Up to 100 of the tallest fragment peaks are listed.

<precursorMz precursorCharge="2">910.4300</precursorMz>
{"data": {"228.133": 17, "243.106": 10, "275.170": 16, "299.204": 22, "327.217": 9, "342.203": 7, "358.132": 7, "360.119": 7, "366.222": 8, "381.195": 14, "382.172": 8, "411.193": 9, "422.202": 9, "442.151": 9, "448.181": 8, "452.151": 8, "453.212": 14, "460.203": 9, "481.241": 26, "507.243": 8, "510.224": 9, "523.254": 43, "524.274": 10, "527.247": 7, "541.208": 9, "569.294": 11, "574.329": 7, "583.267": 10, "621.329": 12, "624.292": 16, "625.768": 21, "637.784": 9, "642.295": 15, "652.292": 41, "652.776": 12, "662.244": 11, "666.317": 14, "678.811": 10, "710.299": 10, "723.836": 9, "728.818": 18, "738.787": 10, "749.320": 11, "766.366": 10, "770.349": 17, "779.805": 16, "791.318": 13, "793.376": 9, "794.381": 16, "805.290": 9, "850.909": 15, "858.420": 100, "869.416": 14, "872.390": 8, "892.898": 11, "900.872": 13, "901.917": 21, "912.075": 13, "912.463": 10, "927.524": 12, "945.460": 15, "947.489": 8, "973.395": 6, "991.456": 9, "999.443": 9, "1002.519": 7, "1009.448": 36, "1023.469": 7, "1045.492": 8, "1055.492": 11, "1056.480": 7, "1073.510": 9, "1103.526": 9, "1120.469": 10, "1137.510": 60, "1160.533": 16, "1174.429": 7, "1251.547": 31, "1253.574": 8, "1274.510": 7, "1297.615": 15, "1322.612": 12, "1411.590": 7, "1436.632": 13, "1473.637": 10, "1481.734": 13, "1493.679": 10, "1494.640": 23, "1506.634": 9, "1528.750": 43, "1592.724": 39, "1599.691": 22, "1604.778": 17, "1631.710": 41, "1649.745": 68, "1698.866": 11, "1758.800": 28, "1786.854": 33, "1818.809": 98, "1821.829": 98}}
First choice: AVGVGNANQDELETM(ox)AGK
Assignment confidence: near certain, 99%
Elemental formula: C73H122N22O30S; Calculated monoisotopic mass: 1818.8418 Da; Share of listed intensity explained: 35%; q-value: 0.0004; Species: Mus musculus; Precursor neutral mass: 1818.845 Da; Cleavage: one end was not made by the enzyme
Interpreted peaks: 228.133: b3, 275.170: y3, 422.202: y4, 481.241: b6-17, 523.254: y5, 569.294: b7, 652.292: y6, 666.317: b8-17, 710.299: y13-17^2, 794.381: b9-17, 901.917: parent-17^2, 991.456: y9-18, 1009.448: y9, 1055.492: b11, 1073.510: y10-64, 1120.469: y10-17, 1137.510: y10, 1251.547: y11, 1297.615: b13, 1322.612: y12, 1436.632: y13, 1493.679: y14, 1592.724: y15, 1599.691: b16-17, 1631.710: y16-18, 1649.745: y16

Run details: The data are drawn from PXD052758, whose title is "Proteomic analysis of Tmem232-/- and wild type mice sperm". Organism(s): Mus musculus. Sample conditions: material: sperm from caudal epididymis; time: 8 weeks old; multiplexed genotypes: Tmem232 knockout and wild type. For digestion, trypsin was used. What were the spectra measured on? timsTOF Pro. Fragment peaks have been charge-reduced to 1+ wherever their charge could be determined.